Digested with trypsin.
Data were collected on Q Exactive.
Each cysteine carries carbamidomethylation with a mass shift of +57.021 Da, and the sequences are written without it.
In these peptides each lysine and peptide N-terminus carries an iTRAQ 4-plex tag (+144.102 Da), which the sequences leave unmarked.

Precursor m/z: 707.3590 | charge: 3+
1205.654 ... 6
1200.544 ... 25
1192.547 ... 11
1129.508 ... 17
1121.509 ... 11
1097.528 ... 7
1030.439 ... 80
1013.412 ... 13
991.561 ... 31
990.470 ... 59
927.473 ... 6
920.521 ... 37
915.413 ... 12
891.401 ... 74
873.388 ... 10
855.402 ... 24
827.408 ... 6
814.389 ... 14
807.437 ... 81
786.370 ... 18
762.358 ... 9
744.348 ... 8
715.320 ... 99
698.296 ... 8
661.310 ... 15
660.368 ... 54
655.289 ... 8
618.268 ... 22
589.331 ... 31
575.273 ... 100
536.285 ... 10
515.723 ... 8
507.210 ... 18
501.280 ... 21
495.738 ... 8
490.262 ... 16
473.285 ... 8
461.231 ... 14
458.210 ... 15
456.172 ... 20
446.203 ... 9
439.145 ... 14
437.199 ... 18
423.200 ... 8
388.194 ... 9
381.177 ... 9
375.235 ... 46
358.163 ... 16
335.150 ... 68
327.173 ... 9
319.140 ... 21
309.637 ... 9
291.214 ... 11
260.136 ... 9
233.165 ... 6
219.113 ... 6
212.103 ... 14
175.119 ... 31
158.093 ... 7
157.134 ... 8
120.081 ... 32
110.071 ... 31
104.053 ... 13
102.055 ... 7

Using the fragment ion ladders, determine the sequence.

Neutral precursor mass: 2119.055 Da, from m/z 707.3590 at charge 3+.

From a start of water plus a proton (19.018), the y ions read from the C-terminal end:
y1 175.119: +156.101 = R
y3 375.235: +200.116 = perhaps L/I + S, or T + V (order unknown)
y4 490.262: +115.027 = D
y5 589.331: +99.069 = V
y6 660.368: +71.037 = A
y7 807.437: +147.069 = F
y8 920.521: +113.084 = L/I
y9 991.561: +71.040 = A
y11 1205.654: +214.093 = perhaps D + V (order unknown)
Last y ion to whole peptide (MH+): 914.41 = an open gap

Reading the b ions from the N-terminus, with a proton (1.007) as the start:
b(n) 461.231: +460.224 = perhaps C(+57.02) + R, after taking off the terminal +144.10 (order unknown)
b(n) 575.273: +114.042 = N
b(n) 786.370: +211.097 = perhaps N + P (order unknown)
b(n) 915.413: +129.043 = E
b(n) 1030.439: +115.026 = D
b(n) 1129.508: +99.069 = V
b(n) 1200.544: +71.036 = A

So far the sequence reads <460.224>N<211.097>EDVALFAVD<200.116>R, with masses in place of the unread parts. Leu and Ile weigh the same, so both are written L.

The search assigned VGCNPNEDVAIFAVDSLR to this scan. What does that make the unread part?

460.224: [+144.1021]-VGC[+57.0215], 460.223 by calculation
211.097: PN, 211.096 by calculation
200.116: SL, 200.116 by calculation
Total: 2119.049 Da calculated, 2119.055 Da from the precursor.

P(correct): 99%
Peak identities:
* 102.055 = E immonium
* 120.081 = F immonium
* 158.093 = y1-NH3
* 175.119 = y1
* 212.103 = int(NP)
* 219.113 = int(FA)
* 375.235 = y3
* 456.172 = int(PNED)
* 461.231 = b3
* 490.262 = y4
* 575.273 = b4
* 589.331 = y5
* 660.368 = y6
* 786.370 = b6
* 807.437 = y7
* 915.413 = b7
* 920.521 = y8
* 991.561 = y9
* 1013.412 = b8-NH3
* 1030.439 = b8
* 1129.508 = b9
* 1200.544 = b10
* 1205.654 = y11